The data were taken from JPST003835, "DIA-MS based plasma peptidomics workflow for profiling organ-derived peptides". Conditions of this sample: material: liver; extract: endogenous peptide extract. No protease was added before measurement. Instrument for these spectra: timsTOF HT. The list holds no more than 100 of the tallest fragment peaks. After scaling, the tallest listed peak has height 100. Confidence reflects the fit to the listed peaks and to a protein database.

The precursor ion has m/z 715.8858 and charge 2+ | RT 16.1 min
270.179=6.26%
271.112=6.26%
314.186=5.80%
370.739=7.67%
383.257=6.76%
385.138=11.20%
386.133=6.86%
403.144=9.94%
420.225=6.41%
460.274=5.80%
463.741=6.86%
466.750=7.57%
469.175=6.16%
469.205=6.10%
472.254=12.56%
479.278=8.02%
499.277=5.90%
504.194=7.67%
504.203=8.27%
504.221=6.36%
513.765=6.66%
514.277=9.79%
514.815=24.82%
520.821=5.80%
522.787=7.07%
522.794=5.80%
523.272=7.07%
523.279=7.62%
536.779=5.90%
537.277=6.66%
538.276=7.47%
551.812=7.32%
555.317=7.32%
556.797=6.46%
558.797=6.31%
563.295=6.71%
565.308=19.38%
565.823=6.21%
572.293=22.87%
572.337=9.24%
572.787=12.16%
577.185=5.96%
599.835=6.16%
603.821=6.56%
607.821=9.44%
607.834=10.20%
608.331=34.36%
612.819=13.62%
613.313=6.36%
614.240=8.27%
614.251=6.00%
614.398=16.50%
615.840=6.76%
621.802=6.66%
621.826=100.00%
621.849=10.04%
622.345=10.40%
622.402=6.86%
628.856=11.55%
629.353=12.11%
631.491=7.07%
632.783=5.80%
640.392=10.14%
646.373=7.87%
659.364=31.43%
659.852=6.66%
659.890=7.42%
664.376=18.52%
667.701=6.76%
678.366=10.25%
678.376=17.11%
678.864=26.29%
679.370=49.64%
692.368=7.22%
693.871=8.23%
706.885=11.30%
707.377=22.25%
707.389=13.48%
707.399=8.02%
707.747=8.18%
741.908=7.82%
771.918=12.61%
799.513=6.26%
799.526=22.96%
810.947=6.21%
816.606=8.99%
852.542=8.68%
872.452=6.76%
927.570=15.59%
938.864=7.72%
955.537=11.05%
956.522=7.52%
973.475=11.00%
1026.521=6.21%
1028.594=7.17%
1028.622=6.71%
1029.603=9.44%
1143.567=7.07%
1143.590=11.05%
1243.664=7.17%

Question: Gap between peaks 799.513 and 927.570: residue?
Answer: Peak-to-peak difference 128.057; matches glutamine (Q), residue mass 128.059.

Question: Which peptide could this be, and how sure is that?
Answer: {"(+42.01)-ASSDTQGKRVAVIG": 0.99}

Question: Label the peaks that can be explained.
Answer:
621.826 b12²⁺
659.364 y13²⁺
514.815 y10²⁺
572.293 b11²⁺
707.377 p-NH3²⁺
614.398 y6
927.570 y9
612.819 b12-H2O²⁺
707.389 p-H2O²⁺ 13C
706.885 p-H2O²⁺
385.138 b4-H2O
973.475 b9
678.366 b13²⁺
403.144 b4
572.337 y11²⁺
614.240 b6-H2O
504.194 b5
1143.567 b11
615.840 y12²⁺
563.295 b11-H2O²⁺
1028.622 y10
537.277 b10²⁺ 13C
613.313 b12-NH3²⁺
270.179 y3-H2O
799.513 y8
536.779 b10²⁺

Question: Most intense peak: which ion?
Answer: Assignment for m/z 621.826: b12²⁺, i.e. the first 12 residues (ASSDTQGKRVAV), charge 2+.

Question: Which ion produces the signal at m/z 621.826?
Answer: The signal at m/z 621.826 corresponds to b12²⁺, namely the first 12 residues (ASSDTQGKRVAV), charge 2+.

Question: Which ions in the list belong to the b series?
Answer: b4, b5, b9, b10, b11, b12 and b13.

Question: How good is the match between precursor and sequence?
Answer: The theoretical m/z is 715.8835, which gives an error of +3.2 ppm.